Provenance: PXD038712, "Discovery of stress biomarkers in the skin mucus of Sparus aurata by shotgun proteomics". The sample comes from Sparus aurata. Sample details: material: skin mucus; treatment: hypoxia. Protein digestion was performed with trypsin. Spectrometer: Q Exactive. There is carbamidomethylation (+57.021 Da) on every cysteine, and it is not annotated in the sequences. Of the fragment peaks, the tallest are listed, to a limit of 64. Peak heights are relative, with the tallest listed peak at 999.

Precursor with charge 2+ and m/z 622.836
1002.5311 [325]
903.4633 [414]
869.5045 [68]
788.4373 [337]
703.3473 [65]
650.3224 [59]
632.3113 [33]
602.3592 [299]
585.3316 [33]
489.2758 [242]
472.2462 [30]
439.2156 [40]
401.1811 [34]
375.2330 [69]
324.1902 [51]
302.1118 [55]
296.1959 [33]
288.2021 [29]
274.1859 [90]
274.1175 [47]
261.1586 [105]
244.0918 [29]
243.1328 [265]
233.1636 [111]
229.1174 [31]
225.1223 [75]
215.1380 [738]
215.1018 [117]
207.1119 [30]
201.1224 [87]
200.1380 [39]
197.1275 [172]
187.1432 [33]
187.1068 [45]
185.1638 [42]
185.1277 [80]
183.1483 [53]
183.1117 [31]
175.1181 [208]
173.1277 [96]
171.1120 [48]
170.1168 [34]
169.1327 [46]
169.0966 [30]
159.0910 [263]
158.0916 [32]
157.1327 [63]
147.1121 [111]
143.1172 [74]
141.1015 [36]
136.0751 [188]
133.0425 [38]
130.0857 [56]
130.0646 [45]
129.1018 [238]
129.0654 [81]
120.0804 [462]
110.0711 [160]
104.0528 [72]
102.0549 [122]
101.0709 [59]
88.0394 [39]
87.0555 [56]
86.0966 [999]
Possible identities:
1) EIVDWLNSIR: firm
PTMs: none
Theoretical neutral mass: 1243.6561 Da
Share of listed intensity explained: 64%
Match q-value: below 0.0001
Observed mass: 1243.657 Da
Residues the ladder does not order: E1-I2
Annotation:
86.0966  L/I immonium
87.0555  N immonium
88.0394  D immonium
102.0549  a1
158.0916  y1-NH3
159.0910  W immonium
173.1277  internal-SI-CO
175.1181  y1
183.1117  internal-SI-H2O
187.1068  internal-VD-CO
201.1224  internal-SI
215.1018  internal-VD
215.1380  a2
225.1223  b2-H2O
243.1328  b2
274.1175  internal-DW-CO
288.2021  y2
302.1118  internal-DW
324.1902  b3-H2O
375.2330  y3
401.1811  internal-VDW
439.2156  b4-H2O
472.2462  y4-NH3
489.2758  y4
585.3316  y5-NH3
602.3592  y5
788.4373  y6
903.4633  y7
1002.5311  y8